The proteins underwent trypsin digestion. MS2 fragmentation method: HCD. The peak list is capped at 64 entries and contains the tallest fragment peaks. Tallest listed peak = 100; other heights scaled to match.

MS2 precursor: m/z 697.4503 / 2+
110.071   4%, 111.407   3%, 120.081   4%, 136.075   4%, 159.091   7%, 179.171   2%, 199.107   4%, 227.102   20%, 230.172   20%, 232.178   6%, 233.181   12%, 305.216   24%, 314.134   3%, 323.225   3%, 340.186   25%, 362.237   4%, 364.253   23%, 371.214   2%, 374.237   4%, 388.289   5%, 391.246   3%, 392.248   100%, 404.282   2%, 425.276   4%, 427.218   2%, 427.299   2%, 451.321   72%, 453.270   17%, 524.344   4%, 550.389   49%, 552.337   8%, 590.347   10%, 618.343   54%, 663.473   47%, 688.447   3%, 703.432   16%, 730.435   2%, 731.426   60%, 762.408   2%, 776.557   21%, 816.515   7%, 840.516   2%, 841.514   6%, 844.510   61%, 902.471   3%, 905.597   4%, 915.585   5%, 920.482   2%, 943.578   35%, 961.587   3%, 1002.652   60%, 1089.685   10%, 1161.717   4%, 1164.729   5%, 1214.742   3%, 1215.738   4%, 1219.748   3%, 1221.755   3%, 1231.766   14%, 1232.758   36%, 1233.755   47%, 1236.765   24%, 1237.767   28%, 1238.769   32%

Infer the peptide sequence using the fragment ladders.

At charge 2+, a precursor m/z of 697.4503 gives a neutral mass of 1392.886 Da.

y series, read from the C-terminus, starting from water plus a proton (19.018):
y1 451.321: +432.303 = K(+304.21)
y2 550.389: +99.068 = V
y3 663.473: +113.084 = L/I
y4 776.557: +113.084 = L/I
y5 905.597: +129.040 = E
y6 1002.652: +97.055 = P
Delta (MH+ - last y): 391.24 = S with the terminal +304.21

b ions in order from the N-terminus, measured from a proton (1.007):
b1 392.248: +391.241 = S with the terminal +304.21
b3 618.343: +226.095 = a gap that could be E + P
b4 731.426: +113.083 = L/I
b5 844.510: +113.084 = L/I
b6 943.578: +99.068 = V
From: last b ion; to: whole peptide (MH+ - H2O); difference: 432.30 = K(+304.21)

Matched to (tmtpro)-SPEILVK(tmtpro), 1392.884 Da calc. The masses do not tell L from I, so that choice is not read from the ladders.

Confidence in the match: 0.99
Peak annotations: 392.248 b1, 451.321 y1, 844.510 b5, 1002.652 y6, 731.426 b4, 618.343 b3, 550.389 y2, 663.473 y3, 943.578 b6, 340.186 int(PEI), 305.216 tag ion, 364.253 a1, 776.557 y4, 227.102 int(PE), 453.270 int(PEIL), 703.432 a4, 590.347 a3, 552.337 int(PEILV), 816.515 a5, 915.585 a6, 199.107 int(PE-CO), 905.597 y5, 688.447 precursor-H2O++